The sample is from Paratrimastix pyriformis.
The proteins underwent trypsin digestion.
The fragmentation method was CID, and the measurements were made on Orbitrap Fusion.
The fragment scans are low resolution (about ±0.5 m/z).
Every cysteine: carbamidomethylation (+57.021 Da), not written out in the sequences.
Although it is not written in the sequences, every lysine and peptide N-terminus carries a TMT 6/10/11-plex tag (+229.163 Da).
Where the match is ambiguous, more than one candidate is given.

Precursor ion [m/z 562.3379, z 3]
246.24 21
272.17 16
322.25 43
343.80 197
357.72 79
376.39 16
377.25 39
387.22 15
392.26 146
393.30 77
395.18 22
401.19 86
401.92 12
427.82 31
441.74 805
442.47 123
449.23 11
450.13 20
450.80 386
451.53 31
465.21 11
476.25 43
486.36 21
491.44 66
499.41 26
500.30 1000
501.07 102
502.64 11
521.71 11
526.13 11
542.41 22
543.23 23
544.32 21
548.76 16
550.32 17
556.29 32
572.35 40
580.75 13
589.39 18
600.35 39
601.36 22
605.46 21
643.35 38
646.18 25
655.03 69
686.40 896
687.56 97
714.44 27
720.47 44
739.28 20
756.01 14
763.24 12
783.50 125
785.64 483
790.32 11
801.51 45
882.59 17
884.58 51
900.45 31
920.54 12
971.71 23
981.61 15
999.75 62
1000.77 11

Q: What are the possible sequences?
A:
- SALAAASVVPLVMAR (prob. 99%)

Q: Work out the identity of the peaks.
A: {"500.30": "b9^2+", "686.40": "y6", "441.74": "b8-H2O^2+", "785.64": "y7", "450.80": "b8^2+", "343.80": "y6^2+", "392.26": "b7-H2O^2+", "783.50": "b7-H2O", "687.56": "y6 M+1", "401.19": "b7^2+", "655.03": "b12^2+", "999.75": "b9", "884.58": "y8", "801.51": "b7", "720.47": "b13^2+", "476.25": "y4", "377.25": "y3", "643.35": "b5", "900.45": "b8", "714.44": "b6", "486.36": "y9^2+", "246.24": "y2", "605.46": "b11^2+", "1000.77": "b9 M+1"}